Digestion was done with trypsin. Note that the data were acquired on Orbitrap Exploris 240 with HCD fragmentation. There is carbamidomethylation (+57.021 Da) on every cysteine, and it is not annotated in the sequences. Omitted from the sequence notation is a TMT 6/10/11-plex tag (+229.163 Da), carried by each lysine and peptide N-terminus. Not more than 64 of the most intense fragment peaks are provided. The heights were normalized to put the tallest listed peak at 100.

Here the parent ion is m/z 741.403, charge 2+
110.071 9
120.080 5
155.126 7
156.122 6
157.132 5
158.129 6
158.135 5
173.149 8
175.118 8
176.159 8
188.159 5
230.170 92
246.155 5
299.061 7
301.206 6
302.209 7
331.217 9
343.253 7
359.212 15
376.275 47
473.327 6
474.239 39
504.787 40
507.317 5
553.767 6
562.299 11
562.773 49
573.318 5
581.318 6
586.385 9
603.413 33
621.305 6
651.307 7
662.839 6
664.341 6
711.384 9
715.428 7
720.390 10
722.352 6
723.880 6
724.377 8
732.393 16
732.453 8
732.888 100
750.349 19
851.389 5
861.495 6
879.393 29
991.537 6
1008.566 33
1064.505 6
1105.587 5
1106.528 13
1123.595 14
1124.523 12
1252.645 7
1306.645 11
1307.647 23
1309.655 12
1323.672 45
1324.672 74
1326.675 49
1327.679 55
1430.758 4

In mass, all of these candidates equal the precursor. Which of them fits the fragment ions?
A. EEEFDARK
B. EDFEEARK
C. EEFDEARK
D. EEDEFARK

B
For the b and y ions, the match counts are 8 for A, 15 for B, 10 for C and 8 for D.

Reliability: 99%
Annotation: 376.275: y_1 | 603.413: y_3 | 732.453: y_4 | 861.495: y_5 | 1008.566: y_6 | 504.787: y_6++ | 1123.595: y_7 | 562.299: y_7++ | 359.212: b_1 | 474.239: b_2 | 621.305: b_3 | 750.349: b_4 | 879.393: b_5 | 1106.528: b_7 | 553.767: b_7++ | 586.385: y_3-NH3 | 715.428: y_4-NH3 | 991.537: y_6-NH3 | 1105.587: y_7-H2O | 331.217: a_1 | 722.352: a_4 | 732.393: parent-H2O++ | 732.888: parent-NH3++ | 120.080: immonium F | 230.170: cleaved tag